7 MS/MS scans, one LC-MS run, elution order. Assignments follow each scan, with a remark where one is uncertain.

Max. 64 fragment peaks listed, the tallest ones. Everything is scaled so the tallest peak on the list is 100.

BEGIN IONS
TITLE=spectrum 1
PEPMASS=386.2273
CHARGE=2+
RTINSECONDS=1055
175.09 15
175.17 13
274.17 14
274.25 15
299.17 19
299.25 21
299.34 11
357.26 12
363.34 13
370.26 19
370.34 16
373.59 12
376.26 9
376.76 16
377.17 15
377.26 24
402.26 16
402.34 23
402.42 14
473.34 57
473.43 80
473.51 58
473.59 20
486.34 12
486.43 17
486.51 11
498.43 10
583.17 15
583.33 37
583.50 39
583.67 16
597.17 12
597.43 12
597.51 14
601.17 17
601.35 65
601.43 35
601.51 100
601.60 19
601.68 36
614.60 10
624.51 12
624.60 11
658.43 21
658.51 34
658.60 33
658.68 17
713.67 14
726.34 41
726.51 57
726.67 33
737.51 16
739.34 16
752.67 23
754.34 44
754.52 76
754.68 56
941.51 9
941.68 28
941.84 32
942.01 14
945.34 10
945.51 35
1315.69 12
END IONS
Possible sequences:
  LGQAQVR [highly likely, 90%]
Bond coverage: 6 of 6
Cleavage: one end was not made by the enzyme
Annotation:
y1 175.09
y2 274.25
y3 402.34
y4 473.43
y5 601.51
y6 658.51
b3 299.25
b4 370.26
b5 498.43
b6 597.51
p-H2O++ 377.26

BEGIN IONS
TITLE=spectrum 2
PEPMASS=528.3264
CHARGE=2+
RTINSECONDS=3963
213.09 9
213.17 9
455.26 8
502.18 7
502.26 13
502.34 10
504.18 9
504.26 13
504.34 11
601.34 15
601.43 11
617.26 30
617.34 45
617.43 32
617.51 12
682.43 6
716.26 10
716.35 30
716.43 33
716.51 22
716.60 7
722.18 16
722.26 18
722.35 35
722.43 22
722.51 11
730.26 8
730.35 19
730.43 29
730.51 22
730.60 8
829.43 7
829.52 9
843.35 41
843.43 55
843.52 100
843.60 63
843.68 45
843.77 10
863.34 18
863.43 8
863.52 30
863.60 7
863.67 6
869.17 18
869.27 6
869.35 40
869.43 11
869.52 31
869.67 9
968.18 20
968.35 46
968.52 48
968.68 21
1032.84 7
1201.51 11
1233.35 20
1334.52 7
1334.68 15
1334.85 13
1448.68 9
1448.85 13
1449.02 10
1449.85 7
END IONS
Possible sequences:
  VLLEVQNLK [more likely than not, 80%]
  anything else [less likely, 20%]
Annotation:
y4 502.26
y5 601.34
y6 730.43
y7 843.52
b2 213.17
b4 455.26
b6 682.43

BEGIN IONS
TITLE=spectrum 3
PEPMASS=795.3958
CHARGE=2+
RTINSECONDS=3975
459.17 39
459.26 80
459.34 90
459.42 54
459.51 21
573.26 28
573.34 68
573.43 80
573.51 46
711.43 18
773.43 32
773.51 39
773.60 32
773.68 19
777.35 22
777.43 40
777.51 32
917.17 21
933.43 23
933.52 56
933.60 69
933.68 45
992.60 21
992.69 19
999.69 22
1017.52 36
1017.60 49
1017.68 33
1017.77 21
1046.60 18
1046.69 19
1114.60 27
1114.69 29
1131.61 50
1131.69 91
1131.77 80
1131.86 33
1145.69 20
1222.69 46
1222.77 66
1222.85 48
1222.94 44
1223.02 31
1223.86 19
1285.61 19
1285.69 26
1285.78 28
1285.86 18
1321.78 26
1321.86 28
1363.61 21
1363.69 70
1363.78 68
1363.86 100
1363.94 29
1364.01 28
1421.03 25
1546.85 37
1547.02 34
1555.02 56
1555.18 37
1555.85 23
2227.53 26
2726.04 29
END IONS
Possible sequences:
  ILSDDLC[+57.0215]SLNPNTK [highly likely, 90%]
Bond coverage: 6 of 13
Cleavage: one end was not made by the enzyme
Annotation:
y4 459.34
y5 573.43
y7 773.51
y8 933.60
y9 1046.69
y12 1363.86
b9 1017.60
b10 1131.69
b9-H2O 999.69
b10-NH3 1114.69

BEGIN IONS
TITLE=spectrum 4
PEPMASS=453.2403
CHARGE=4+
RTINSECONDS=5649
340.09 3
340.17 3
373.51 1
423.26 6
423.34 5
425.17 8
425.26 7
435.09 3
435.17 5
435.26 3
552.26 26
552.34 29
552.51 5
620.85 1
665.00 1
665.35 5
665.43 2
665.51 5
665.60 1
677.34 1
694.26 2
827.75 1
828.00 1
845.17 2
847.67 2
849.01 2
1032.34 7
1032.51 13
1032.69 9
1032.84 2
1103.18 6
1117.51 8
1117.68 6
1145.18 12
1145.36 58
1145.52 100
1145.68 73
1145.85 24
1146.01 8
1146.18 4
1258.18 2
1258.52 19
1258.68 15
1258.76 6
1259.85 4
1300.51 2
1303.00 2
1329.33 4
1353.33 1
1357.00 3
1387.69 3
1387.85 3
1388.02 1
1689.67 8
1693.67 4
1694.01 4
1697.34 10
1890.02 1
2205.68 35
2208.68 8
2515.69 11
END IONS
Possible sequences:
  VDHIEHVSDLLEYLK [about even, 60%]
  anything else [about even, 40%]
Annotation:
y3 423.26
y4 552.34
y5 665.51
b9 1032.51
b10 1145.52
b11 1258.52
b12 1387.69
y14-NH3 1694.01
a10 1117.51

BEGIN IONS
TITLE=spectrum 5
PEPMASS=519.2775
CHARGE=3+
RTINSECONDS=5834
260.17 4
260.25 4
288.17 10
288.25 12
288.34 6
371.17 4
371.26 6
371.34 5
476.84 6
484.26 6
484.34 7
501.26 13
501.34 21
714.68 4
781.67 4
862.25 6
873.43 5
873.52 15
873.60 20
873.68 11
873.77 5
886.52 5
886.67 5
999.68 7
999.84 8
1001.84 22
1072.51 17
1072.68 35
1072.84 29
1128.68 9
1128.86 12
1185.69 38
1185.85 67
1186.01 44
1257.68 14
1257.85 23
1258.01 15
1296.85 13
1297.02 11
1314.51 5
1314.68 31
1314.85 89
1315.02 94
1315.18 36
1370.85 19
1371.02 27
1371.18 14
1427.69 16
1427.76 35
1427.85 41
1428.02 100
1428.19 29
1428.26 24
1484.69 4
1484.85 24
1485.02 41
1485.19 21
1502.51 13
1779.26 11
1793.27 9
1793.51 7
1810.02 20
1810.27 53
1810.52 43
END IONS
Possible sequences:
  AGLELAD[+57.0215]YFKPFK [less likely, 30%]
  AGLELADYFK[+57.0215]PFK [less likely, 5%]
  anything else [more likely than not, 65%]
Localization is not certain.
Annotation (first sequence):
y4++ 260.25
y7 1001.84
y8 1072.68
y9 1185.85
y10 1315.02
y11 1428.02
y11++ 714.68
y11+++ 476.84
y12 1485.02
b4 371.26
b5 484.34
y10-H2O 1296.85
y7++ or y4-H2O 501.34

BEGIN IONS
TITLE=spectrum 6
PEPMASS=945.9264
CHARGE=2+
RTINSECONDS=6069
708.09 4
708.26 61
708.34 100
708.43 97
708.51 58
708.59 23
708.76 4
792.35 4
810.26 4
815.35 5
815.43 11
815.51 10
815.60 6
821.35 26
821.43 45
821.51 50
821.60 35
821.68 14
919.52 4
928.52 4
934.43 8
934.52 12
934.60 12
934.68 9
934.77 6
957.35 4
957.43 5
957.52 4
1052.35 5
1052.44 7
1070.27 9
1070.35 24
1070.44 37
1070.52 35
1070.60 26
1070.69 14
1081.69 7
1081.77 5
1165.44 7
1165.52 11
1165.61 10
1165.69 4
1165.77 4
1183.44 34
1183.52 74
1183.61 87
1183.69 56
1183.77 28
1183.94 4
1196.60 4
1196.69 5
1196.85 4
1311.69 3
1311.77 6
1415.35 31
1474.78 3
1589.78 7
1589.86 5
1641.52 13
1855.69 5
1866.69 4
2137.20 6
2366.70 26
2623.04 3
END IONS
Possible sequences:
  DWDYDDFIIPDSVYK [almost certain, 99%]
Bond coverage: 8 of 14
Cleavage: one end was not made by the enzyme
Annotation:
y6 708.34
y7 821.51
y8 934.60
y9 1081.69
y10 1196.69
y11 1311.77
y12 1474.78
y13 1589.78
b6 810.26
b7 957.43
b8 1070.44
b9 1183.61
b6-H2O 792.35
b8-H2O 1052.44
b9-H2O 1165.52

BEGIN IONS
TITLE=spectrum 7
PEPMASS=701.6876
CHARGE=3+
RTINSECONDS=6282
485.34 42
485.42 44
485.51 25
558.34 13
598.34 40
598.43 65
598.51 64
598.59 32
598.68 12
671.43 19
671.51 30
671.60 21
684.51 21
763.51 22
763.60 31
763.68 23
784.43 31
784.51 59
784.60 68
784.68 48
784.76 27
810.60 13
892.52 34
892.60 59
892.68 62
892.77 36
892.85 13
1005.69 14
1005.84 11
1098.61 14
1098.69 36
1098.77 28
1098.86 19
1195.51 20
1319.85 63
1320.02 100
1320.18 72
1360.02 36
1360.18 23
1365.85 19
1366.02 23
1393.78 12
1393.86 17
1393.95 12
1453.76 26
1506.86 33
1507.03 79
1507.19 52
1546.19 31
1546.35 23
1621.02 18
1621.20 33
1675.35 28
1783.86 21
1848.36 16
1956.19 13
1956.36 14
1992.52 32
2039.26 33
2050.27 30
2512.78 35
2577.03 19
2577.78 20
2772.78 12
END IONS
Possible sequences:
  ADEIELIDQAIEDYPLQK [highly likely, 90%]
Bond coverage: 7 of 17
Cleavage: one end was not made by the enzyme
Annotation:
y4 485.42
y6 763.60
y7 892.68
y8 1005.69
y11 1320.02
y13 1546.19
b5 558.34
b6 671.51
b7 784.60
b10 1098.69

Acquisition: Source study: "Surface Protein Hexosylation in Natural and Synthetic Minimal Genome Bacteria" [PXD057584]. The study's record names Mycoplasmoides genitalium G37 and Mycoplasma mycoides subsp. capri str. GM12. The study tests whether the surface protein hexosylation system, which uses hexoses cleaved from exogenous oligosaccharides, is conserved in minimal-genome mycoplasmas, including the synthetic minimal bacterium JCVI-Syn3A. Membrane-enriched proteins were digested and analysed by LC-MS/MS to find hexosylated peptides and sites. The sample: strain: JCVI-Syn3A; material: membrane-enriched cell fraction; genotype: synthetic minimal genome; medium: SP4 medium with 3 mg/mL maltose; time: stationary phase; extract: trypsin/Lys-C digest, C18 cleanup. Protein cleavage by trypsin. The mass spectrometer used for acquisition was LTQ Orbitrap Velos Pro. Fragment tolerance: 0.5 m/z.